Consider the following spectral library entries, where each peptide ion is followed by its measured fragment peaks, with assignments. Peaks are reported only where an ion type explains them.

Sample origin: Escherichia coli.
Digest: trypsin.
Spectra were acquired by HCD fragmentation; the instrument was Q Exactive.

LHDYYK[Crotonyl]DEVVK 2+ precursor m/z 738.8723
<peaks>
- 102.055 (5.1) [E immonium]
- 110.072 (54.5) [H immonium]
- 129.102 (21.2) [y1-H2O+]
- 130.086 (23.0) [y1-NH3+]
- 136.076 (9.1) [Y immonium]
- 147.113 (38.2) [y1+]
- 223.155 (28.8) [a2+]
- 229.118 (3.5) [internal-EV]
- 245.077 (8.0) [internal-DE]
- 246.181 (21.5) [y2+]
- 251.150 (100.0) [b2+]
- 253.093 (17.6) [internal-HD]
- 312.155 (7.1) [internal-K[Crotonyl]D]
- 345.250 (6.7) [y3+]
- 348.165 (6.5) [b3-H2O+]
- 360.193 (3.3) [internal-YK[Crotonyl]]
- 366.178 (32.4) [b3+]
- 441.200 (8.8) [internal-K[Crotonyl]DE]
- 474.293 (13.0) [y4+]
- 475.218 (7.6) [internal-YK[Crotonyl]D]
- 501.245 (4.4) [a4+]
- 502.230 (4.0) [b7++]
- 529.242 (8.9) [b4+]
- 540.265 (4.3) [internal-K[Crotonyl]DEV]
- 579.221 (3.7) [internal-HDYY]
- 589.320 (9.3) [y5+]
- 638.281 (6.9) [internal-DYYK[Crotonyl]]
- 664.306 (3.8) [a5+]
- 673.322 (4.0) [y10-H2O++]
- 682.330 (31.3) [y10++]
- 692.309 (8.2) [b5+]
- 785.442 (7.3) [y6+]
- 888.428 (5.0) [b6+]
- 948.505 (11.3) [y7+]
- 1003.454 (6.8) [b7+]
- 1111.571 (18.1) [y8+]
- 1132.501 (12.3) [b8+]
- 1226.595 (46.2) [y9+]
- 1231.555 (6.7) [b9+]
</peaks>
P(correct): 0.99

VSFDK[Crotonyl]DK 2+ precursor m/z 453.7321
<peaks>
- 120.081 (49.5) [F immonium]
- 129.102 (28.1) [y1-H2O+]
- 130.087 (9.2) [y1-NH3+]
- 147.113 (14.5) [y1+]
- 159.113 (68.7) [a2+]
- 187.108 (29.1) [b2+]
- 207.113 (15.5) [internal-SF-CO]
- 235.108 (3.2) [internal-SF]
- 262.140 (24.4) [y2+]
- 312.156 (24.0) [internal-DK[Crotonyl]]
- 427.183 (16.7) [internal-DK[Crotonyl]D]
- 458.261 (57.1) [y3+]
- 459.222 (12.1) [internal-FDK[Crotonyl]]
- 555.276 (2.4) [y4-H2O+]
- 573.289 (47.6) [y4+]
- 720.355 (68.3) [y5+]
- 789.375 (5.5) [y6-H2O+]
- 807.388 (100.0) [y6+]
</peaks>
P(correct): 0.99